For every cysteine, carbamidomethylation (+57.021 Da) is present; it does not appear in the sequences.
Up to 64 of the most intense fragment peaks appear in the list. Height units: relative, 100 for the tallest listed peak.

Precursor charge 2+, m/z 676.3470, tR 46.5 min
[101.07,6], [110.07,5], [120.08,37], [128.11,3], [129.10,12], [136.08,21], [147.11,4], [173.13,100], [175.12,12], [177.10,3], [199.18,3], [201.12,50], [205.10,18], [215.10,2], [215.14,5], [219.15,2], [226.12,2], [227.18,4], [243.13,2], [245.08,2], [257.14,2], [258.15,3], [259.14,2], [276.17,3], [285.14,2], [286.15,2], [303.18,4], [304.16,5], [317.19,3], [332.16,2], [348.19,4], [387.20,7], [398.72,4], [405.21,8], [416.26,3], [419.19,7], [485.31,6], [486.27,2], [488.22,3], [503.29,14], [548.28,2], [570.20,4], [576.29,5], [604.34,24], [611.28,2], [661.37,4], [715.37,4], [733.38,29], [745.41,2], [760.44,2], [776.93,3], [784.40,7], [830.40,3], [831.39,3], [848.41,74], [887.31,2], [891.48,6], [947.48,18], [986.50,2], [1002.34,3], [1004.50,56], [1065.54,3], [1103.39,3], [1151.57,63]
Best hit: TVFGVDETSLQR - very high
Monoisotopic mass: 1350.6779 Da; Mass error: +1.1 ppm; Intensity explained: 79%; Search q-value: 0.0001
Interpreted peaks:
ion	m/z
imm. Q	101.07
imm. F	120.08
a2	173.13
y1	175.12
internal FG-CO	177.10
b2	201.12
internal FG	205.10
internal VD	215.10
internal DE	245.08
y2-NH3	286.15
y2	303.18
b3	348.19
b4-H2O	387.20
b4	405.21
y3	416.26
internal FGVD	419.19
b5-H2O	486.27
y4	503.29
y10++	576.29
y5	604.34
y6-H2O	715.37
y6	733.38
y7-H2O	830.40
b8-H2O	831.39
y7	848.41
y8	947.48
y9-H2O	986.50
y9	1004.50
y10	1151.57

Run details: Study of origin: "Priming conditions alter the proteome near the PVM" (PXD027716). The biological material was derived from Mus musculus. Sample details: strain: T. gondii ME49 expressing GFP and luciferase; material: bone marrow-derived dendritic cells; treatment: Toxoplasma gondii infection; time: 2 h post-infection. The digestion used trypsin. Note that the data were acquired on Q Exactive HF with HCD fragmentation.